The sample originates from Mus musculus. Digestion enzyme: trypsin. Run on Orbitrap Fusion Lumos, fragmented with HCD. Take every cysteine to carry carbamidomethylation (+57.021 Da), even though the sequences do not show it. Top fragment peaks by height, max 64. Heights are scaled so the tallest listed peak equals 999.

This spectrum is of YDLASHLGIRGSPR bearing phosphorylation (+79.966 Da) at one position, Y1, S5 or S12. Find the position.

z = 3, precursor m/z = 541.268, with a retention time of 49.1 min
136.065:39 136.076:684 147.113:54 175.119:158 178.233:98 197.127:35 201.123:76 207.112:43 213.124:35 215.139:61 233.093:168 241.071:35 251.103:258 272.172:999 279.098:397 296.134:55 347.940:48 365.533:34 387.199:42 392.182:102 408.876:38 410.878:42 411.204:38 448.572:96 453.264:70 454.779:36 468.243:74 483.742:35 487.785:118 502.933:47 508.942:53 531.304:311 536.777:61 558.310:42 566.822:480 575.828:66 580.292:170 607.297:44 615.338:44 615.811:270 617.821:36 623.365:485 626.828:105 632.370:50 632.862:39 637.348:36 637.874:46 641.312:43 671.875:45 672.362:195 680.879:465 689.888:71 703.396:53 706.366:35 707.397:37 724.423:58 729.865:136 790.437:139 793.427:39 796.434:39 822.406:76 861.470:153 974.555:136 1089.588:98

Ion evidence (y8(2+) at 468.243, y9(2+) at 536.777 and y7 at 822.406) fits S12, not S5. Supporting ion data: b2 at 279.098, y10(2+) at 580.292 and y11(2+) at 615.811. Fit: S12, not Y1. The modification resides on S12; written in full, YDLASHLGIRGS(+79.97)PR.

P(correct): 99%
Fragment assignments: 136.08 immonium Y, 175.12 y1, 251.10 a2, 272.17 y2, 279.10 b2, 296.13 int ASH, 392.18 b3, 410.88 y11(3+), 448.57 y12(3+), 468.24 y8(2+), 487.79 y9-H3PO4(2+), 531.30 y10-H3PO4(2+), 536.78 y9(2+), 566.82 y11-H3PO4(2+), 580.29 y10(2+), 607.30 y11-NH3(2+), 615.81 y11(2+), 623.37 y12-H3PO4(2+), 626.83 b12-H3PO4(2+), 680.88 y13-H3PO4(2+), 724.42 y7-H3PO4, 729.87 y13(2+), 822.41 y7, 974.56 y9-H3PO4